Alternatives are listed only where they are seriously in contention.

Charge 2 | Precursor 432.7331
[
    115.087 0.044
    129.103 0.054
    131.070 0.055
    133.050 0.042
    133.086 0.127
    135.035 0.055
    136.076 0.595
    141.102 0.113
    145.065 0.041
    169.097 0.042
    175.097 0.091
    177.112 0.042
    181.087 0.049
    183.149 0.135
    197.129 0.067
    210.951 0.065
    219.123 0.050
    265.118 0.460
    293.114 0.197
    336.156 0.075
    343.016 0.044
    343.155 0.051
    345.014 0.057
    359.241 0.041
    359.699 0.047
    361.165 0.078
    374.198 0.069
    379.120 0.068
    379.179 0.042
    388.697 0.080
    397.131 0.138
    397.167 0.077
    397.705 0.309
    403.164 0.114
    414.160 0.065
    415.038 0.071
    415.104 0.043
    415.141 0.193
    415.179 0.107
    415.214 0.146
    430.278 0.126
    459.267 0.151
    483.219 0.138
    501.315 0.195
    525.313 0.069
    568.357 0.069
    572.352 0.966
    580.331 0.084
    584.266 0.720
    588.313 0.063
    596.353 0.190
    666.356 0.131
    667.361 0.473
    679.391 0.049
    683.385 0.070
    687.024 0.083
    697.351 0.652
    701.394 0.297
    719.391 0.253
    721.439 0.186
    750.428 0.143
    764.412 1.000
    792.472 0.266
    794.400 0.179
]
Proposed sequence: YEAAAARI, 0.99
Chemical formula: C38H61N11O12; Monoisotopic mass: 863.4501 Da; Precursor mass error: +1.8 ppm; Bond coverage: 5 of 7; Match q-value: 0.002; Source protein: OTU domain-containing protein 5 (OTUD5, Q96G74); Protein positions: 181-188; Protein's organism: Homo sapiens; Neutral mass: 863.452 Da; Residues the ladder does not order: A6-I8
Fragment assignments:
359.241	y3+
430.278	y4+
501.315	y5+
572.352	y6+
701.394	y7+
293.114	b2+
683.385	y7-H2O+
265.118	a2+
336.156	a3+
136.076	immonium Y

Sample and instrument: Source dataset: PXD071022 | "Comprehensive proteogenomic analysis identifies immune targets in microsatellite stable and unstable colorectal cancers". The sample was taken from Homo sapiens. Conditions of this sample: material: primary tumor tissue (large intestine); clinical group: mucinous adenocarcinoma; extract: HLA class I peptides (W6/32 immunoprecipitation). The peptides were not produced by a protease digestion step. Run on Orbitrap Ascend.